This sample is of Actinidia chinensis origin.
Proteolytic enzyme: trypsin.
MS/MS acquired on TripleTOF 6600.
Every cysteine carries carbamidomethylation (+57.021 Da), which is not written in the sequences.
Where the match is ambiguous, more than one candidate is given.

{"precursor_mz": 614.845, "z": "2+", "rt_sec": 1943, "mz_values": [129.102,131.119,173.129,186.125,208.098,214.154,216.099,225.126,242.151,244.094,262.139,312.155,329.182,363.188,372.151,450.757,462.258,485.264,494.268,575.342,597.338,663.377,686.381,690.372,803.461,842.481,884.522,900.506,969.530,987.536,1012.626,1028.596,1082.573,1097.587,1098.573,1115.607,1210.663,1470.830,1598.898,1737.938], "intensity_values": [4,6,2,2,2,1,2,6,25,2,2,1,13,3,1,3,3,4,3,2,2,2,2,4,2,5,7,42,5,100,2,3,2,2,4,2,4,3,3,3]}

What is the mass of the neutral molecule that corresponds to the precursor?
The neutral mass is 1227.675 Da, from (m/z − 1.00728) × 2.

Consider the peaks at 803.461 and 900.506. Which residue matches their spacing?
A gap of 97.045 fits proline (P), residue mass 97.053.

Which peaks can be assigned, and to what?
y1-H2O 129.102, a2 214.154, int(QS) 216.099, b2-NH3 225.126, b2 242.151, y2 262.139, b3-NH3 312.155, b3 329.182, y3 363.188, y8 2+ 450.757, y4 462.258, y9-H2O 2+ 485.264, y9 2+ 494.268, y5 575.342, y6 690.372, y7 803.461, y8 900.506, y9-H2O 969.530, y9 987.536, b10 1082.573, y10-H2O 1097.587, y10-NH3 1098.573, y10 1115.607

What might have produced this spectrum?
LQSPIDIVTDK (0.99)